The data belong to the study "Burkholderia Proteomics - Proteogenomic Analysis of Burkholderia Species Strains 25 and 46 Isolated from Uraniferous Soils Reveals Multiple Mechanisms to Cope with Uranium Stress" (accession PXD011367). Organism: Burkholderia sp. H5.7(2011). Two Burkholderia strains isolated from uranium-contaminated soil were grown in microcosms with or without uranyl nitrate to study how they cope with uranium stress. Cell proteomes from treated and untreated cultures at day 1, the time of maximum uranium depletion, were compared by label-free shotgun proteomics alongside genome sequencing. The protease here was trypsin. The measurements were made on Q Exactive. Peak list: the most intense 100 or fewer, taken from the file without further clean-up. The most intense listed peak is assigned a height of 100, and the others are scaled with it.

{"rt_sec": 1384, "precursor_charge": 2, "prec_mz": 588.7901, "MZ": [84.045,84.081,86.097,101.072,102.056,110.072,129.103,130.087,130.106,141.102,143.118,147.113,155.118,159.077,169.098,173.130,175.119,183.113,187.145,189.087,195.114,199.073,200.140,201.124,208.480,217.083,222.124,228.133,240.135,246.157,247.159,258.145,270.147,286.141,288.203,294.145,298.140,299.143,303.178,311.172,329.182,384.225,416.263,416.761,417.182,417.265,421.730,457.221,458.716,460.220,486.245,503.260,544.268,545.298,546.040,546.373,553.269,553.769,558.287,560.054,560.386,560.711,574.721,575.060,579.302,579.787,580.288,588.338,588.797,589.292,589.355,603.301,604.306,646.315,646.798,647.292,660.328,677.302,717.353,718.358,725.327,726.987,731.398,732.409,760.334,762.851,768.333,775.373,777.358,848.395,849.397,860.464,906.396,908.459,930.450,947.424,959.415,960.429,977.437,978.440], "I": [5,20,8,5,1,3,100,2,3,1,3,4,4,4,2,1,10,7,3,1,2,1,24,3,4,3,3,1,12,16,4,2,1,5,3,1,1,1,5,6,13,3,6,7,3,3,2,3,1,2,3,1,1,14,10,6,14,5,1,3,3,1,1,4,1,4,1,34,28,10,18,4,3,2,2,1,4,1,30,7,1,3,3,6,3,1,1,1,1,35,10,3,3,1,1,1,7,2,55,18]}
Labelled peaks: 84.045 E-18 immonium; 84.081 K-17 immonium; 86.097 L/I immonium; 102.056 E immonium; 183.113 b2-17; 200.140 b2; 240.135 int KE-18; 246.157 y2; 247.159 y2 iso1; 258.145 int KE; 303.178 y3; 311.172 b3-18; 329.182 b3; 416.263 y4; 417.265 y4 iso1; 460.220 b4; 544.268 b10^2; 553.269 y10^2; 553.769 y10^2 iso1; 579.787 precursor-18^2; 580.288 precursor-18^2 iso1; 660.328 y6; 717.353 y7; 718.358 y7 iso1; 848.395 y8; 849.397 y8 iso1; 977.437 y9; 978.440 y9 iso1
Peptide candidates:
1. AKEMGDELGRA (99%)
Modifications: none
Chemical formula: C47H81N15O18S
Monoisotopic mass: 1175.5605 Da
Precursor error: +4.4 ppm
Cleavages seen: 9 of 10
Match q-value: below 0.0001
Source protein: Pyrroline-5-carboxylate reductase (proC, A0AA88Z605)
Residues: 260-270
Measured neutral mass: 1175.566 Da